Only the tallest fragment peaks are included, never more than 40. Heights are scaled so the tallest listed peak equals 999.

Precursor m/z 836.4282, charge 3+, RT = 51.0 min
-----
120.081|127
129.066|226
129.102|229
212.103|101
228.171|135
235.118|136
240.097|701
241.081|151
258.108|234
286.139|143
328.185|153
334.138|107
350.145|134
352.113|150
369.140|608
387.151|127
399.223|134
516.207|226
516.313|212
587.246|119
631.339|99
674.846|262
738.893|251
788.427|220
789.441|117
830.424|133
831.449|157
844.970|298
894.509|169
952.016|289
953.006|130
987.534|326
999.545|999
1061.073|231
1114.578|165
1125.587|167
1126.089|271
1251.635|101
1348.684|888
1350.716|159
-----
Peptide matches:
- EQEFADVIVKPHDPATVDEVLR: confident, 99%
PTMs: none | Chemical formula: C111H175N29O37 | Calculated monoisotopic mass: 2506.2704 Da | Error: -3.0 ppm | Share of listed intensity explained: 88% | Bonds covered: 15 of 21 | Species: Homo sapiens | Precursor neutral mass: 2506.263 Da | Residues whose order the peaks leave open: E1-Q2, P14-A15, T16-V17, E19-R22
Annotation: 999.545 -> y9; 1348.684 -> y12; 240.097 -> b2-H2O; 369.140 -> b3-H2O; 987.534 -> y18++; 844.970 -> y15++; 952.016 -> y17++; 1126.089 -> y20++ M+1; 674.846 -> y12++; 738.893 -> y13++; 258.108 -> b2; 1061.073 -> y19++; 516.207 -> b4-H2O; 788.427 -> y14++; 516.313 -> y4; 894.509 -> y16++; 1125.587 -> y20++; 1114.578 -> y10; 831.449 -> y7; 328.185 -> int DVI; 241.081 -> b2-NH3; 286.139 -> int ADV; 235.118 -> int PH; 228.171 -> int VK; 350.145 -> int PHD; 399.223 -> int ADVI; 830.424 -> parent-H2O+++; 387.151 -> b3; 120.081 -> F immonium; 587.246 -> b5-H2O; 334.138 -> int FAD; 1251.635 -> y11; 631.339 -> y5

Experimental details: The sample originates from Homo sapiens. The method of fragmentation was HCD.